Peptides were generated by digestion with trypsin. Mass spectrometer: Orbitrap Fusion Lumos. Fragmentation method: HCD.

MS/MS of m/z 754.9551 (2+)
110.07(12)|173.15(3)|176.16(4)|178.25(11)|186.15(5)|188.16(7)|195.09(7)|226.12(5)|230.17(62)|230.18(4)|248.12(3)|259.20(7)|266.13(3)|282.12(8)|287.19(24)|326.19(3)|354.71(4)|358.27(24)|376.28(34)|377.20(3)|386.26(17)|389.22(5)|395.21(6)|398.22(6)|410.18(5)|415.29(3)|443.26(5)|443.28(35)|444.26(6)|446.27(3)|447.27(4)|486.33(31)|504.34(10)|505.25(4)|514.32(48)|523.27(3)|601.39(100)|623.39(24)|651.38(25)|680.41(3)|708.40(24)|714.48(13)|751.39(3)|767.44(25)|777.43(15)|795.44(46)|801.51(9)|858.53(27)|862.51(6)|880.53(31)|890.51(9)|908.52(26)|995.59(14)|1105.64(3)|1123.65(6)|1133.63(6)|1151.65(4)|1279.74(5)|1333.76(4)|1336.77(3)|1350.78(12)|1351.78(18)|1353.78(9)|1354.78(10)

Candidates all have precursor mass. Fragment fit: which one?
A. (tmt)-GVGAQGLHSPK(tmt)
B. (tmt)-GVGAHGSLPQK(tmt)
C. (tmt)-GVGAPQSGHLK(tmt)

B

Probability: 0.99
Assignments:
m/z 376.28: y1 +K(tmt)
m/z 504.34: y2 +Q
m/z 601.39: y3 +P
m/z 714.48: y4 +L
m/z 801.51: y5 +S
m/z 858.53: y6 +G
m/z 995.59: y7 +H
m/z 1123.65: y9 +GA
m/z 287.19: b1 +(tmt)-G
m/z 386.26: b2 +V
m/z 443.28: b3 +G
m/z 514.32: b4 +A
m/z 651.38: b5 +H
m/z 326.19: b5^2
m/z 708.40: b6 +G
m/z 354.71: b6^2
m/z 795.44: b7 +S
m/z 398.22: b7^2
m/z 908.52: b8 +L
m/z 1133.63: b10 +PQ
m/z 486.33: y2-H2O
m/z 1105.64: y9-H2O
m/z 777.43: b7-H2O
m/z 389.22: b7-H2O^2
m/z 890.51: b8-H2O
m/z 259.20: a1
m/z 358.27: a2
m/z 415.29: a3
m/z 623.39: a5
m/z 680.41: a6
m/z 767.44: a7
m/z 880.53: a8
m/z 195.09: int. HG
m/z 226.12: int. PQ
m/z 266.13: int. GAH
m/z 282.12: int. HGS
m/z 395.21: int. HGSL
m/z 110.07: imm H
m/z 230.17: cleaved tag